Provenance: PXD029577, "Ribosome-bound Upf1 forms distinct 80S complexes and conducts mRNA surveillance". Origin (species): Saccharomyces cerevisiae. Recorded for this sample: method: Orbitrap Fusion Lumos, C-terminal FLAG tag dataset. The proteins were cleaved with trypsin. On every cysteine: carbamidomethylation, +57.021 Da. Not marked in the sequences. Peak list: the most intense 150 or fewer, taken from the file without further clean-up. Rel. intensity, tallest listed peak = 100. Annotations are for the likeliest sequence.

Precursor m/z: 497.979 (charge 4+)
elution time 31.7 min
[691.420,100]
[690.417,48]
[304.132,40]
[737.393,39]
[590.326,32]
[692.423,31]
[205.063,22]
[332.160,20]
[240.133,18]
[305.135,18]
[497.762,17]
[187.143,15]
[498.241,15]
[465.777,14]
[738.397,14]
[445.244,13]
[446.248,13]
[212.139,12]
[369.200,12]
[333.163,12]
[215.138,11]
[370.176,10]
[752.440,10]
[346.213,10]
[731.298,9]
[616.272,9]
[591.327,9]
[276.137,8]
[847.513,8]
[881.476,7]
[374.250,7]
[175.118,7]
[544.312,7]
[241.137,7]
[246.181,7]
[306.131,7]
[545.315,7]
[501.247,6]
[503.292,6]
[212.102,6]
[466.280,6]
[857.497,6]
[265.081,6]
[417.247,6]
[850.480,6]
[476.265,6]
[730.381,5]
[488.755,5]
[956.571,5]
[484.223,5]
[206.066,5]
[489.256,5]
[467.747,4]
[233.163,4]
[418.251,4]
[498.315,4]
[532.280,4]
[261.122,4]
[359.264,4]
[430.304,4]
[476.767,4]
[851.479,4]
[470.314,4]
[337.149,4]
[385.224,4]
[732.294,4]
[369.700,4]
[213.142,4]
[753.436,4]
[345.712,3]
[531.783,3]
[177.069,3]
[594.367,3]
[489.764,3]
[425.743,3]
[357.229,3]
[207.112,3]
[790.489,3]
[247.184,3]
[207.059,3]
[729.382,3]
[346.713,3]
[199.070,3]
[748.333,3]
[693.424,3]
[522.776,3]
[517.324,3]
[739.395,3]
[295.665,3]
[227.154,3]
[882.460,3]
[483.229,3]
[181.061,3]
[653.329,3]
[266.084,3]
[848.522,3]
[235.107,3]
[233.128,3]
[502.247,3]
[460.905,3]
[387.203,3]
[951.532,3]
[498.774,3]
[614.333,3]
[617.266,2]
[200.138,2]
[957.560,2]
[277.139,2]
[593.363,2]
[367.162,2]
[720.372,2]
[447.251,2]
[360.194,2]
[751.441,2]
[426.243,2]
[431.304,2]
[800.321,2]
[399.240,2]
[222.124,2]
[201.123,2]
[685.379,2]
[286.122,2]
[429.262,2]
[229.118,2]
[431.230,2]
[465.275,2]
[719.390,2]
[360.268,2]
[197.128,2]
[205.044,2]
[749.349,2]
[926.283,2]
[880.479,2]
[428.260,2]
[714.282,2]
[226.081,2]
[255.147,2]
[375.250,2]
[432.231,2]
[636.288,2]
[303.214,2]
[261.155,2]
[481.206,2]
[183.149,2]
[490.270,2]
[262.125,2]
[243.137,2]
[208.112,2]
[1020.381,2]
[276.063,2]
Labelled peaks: 175.118 (y1 +R) | 303.214 (y2 +K) | 374.250 (y3 +A) | 503.292 (y4 +E) | 590.326 (y5 +S) | 295.665 (y5++) | 737.393 (y6 +F) | 369.200 (y6++) | 850.480 (y7 +L) | 425.743 (y7++) | 476.265 (y8++ +T) | 720.372 (y6-NH3) | 360.194 (y6-H2O++) | 467.747 (y8-NH3++) | 531.783 (y9-H2O++) | 226.081 (b2-H2O) | 501.247 (b4-H2O) | 616.272 (b5-H2O) | 731.298 (b6-H2O) | 369.700 (y6++ isotope) | 375.250 (y3 isotope) | 426.243 (y7++ isotope) | 476.767 (y8++ isotope) | 502.247 (b4-H2O isotope) | 532.280 (y9-H2O++ isotope) | 591.327 (y5 isotope) | 738.397 (y6 isotope) | 739.395 (y6 2nd isotope) | 851.479 (y7 isotope)
Peptide: ENKFDDCETLFSEAKR (probable, 90%)
Mods: only the fixed ones; Calculated mass: 1987.8946 Da; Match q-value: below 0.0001; Source protein: Mitochondrial import receptor subunit TOM70 (TOM70, P07213); Organism: Saccharomyces cerevisiae; Measured neutral mass: 1987.887 Da